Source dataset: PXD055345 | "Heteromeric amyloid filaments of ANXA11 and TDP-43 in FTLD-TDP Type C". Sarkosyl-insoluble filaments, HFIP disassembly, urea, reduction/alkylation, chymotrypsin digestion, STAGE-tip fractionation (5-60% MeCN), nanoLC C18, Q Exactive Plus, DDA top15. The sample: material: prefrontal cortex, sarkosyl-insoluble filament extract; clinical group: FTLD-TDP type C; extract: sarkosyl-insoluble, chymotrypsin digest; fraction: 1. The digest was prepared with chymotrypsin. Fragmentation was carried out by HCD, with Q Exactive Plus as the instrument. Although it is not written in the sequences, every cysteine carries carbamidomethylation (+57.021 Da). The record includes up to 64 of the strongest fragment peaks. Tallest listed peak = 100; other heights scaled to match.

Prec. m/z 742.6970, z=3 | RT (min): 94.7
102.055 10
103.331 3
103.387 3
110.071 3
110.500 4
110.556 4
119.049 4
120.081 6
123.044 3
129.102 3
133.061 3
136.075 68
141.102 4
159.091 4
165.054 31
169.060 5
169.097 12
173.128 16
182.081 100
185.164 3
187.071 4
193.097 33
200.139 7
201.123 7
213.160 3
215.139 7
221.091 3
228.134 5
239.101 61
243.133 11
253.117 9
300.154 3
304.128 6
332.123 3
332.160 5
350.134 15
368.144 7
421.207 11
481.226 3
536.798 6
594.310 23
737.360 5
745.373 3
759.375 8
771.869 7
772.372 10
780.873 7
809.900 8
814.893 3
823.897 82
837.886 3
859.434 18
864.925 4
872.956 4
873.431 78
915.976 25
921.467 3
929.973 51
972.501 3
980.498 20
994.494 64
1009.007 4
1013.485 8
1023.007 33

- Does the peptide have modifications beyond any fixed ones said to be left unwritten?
  No modifications to list.

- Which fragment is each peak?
  182.08 (y1) | 239.10 (y2) | 368.14 (y3) | 481.23 (y4) | 1013.49 (y17++) | 201.12 (b2) | 536.80 (b9++) | 594.31 (b10++) | 759.38 (b13++) | 823.90 (b14++) | 873.43 (b15++) | 929.97 (b16++) | 994.49 (b17++) | 1023.01 (b18++) | 221.09 (y2-H2O) | 350.13 (y3-H2O) | 814.89 (b14-H2O++) | 864.93 (b15-NH3++) | 921.47 (b16-NH3++) | 173.13 (a2) | 169.06 (internal-EG-H2O) | 185.16 (internal-VI-CO) | 187.07 (internal-EG) | 213.16 (internal-VI) | 215.14 (internal-IE-CO) | 243.13 (internal-IE) | 300.15 (internal-IEG) | 332.16 (internal-SFP) | 102.06 (imm E) | 120.08 (imm F) | 136.08 (imm Y) | 159.09 (imm W)

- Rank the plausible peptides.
  SLSFPIRRDDGSWEVIEGY
Certainty: confident

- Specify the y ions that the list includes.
  y1, y2, y3, y4 and y17.

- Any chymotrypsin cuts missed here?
  2 altogether: after L2 and W13.

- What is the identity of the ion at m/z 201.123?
  For m/z 201.123, the assignment is b2: the first 2 residues (SL), charge 1+.